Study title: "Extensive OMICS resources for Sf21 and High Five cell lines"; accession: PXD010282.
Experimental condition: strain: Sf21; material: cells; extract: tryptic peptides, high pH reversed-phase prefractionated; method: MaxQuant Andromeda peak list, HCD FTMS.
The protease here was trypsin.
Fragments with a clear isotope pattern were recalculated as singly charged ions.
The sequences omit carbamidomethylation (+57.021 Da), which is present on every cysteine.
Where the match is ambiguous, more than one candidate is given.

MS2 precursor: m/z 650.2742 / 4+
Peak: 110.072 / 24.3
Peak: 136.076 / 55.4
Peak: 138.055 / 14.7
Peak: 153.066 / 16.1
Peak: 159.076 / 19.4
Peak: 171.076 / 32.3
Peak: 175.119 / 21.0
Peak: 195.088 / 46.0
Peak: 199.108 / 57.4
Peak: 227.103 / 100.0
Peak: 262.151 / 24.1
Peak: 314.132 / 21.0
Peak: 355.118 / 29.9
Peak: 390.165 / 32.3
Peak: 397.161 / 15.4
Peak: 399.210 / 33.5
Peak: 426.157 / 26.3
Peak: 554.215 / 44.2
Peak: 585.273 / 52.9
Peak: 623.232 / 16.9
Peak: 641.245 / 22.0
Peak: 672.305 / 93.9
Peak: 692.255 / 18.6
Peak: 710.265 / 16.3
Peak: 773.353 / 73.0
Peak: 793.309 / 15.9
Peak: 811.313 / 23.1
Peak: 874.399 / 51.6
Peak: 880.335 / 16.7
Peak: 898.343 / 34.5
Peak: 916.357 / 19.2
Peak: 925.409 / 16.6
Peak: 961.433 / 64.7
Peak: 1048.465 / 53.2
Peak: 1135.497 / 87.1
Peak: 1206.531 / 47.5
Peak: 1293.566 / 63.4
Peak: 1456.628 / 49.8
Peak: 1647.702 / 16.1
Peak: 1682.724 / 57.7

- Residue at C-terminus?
  The residue is arginine (R).

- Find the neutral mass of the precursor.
  Neutral mass = 4 × (m/z − 1.00728) = 2597.068 Da.

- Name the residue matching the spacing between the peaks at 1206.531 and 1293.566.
  The observed gap, 87.035, agrees with the residue mass of serine (S), 87.032.

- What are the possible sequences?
  GHCAQSSTSPEYSASSSTTSGEHSR, very strong

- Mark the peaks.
  175.119 = y1; 262.151 = y2; 399.210 = y3; 585.273 = y5; 672.305 = y6; 773.353 = y7; 874.399 = y8; 961.433 = y9; 1048.465 = y10; 1135.497 = y11; 1206.531 = y12; 1293.566 = y13; 1456.628 = y14; 1682.724 = y16; 195.088 = b2; 355.118 = b3; 426.157 = b4; 554.215 = b5; 641.245 = b6; 916.357 = b9; 623.232 = b6-H2O; 710.265 = b7-H2O; 811.313 = b8-H2O; 898.343 = b9-H2O; 159.076 = int SA; 199.108 = int PE-CO; 227.103 = int PE; 314.132 = int SPE; 390.165 = int PEY; 110.072 = immonium H; 136.076 = immonium Y